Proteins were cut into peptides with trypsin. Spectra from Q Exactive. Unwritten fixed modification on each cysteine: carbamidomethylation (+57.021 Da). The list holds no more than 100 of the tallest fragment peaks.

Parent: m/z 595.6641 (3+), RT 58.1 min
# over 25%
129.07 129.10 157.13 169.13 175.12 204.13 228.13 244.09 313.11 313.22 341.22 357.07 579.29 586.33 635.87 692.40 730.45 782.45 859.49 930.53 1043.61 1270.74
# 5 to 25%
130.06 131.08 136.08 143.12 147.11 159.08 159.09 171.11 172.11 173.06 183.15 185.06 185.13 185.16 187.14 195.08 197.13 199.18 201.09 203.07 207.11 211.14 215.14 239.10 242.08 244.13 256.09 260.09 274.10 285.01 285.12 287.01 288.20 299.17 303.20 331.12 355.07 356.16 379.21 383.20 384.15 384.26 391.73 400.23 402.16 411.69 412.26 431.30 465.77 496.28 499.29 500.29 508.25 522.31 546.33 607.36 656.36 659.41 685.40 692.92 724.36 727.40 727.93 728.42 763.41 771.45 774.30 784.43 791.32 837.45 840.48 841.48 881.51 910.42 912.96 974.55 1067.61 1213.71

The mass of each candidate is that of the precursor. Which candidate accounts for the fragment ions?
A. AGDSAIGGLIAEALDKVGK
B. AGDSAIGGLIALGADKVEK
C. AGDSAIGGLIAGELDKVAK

Answer: A, AGDSAIGGLIAEALDKVGK. The number of matched b and y ions is 22 for A, 17 for B and 18 for C.

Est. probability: 99%
Peaks accounted for: b2 = 129.07 | y1-H2O = 129.10 | y1 = 147.11 | y2 = 204.13 | int(IGG) = 228.13 | int(GDS-H2O) = 242.08 | b3 = 244.09 | int(DSA-H2O) = 256.09 | int(GDS) = 260.09 | int(DSA) = 274.10 | int(AIGG) = 299.17 | y3 = 303.20 | b4-H2O = 313.11 | b4 = 331.12 | int(IGGL) = 341.22 | b5-H2O = 384.15 | b5 = 402.16 | y4 = 431.30 | y9^2 = 465.77 | y10^2 = 522.31 | y5 = 546.33 | y12^2 = 607.36 | y13^2 = 635.87 | y6 = 659.41 | b9-H2O = 724.36 | y15^2 = 727.93 | y7 = 730.45 | y16^2 = 771.45 | b10-H2O = 837.45 | y8-H2O = 841.48 | y8 = 859.49 | y9 = 930.53 | y10 = 1043.61 | y12 = 1213.71 | y13 = 1270.74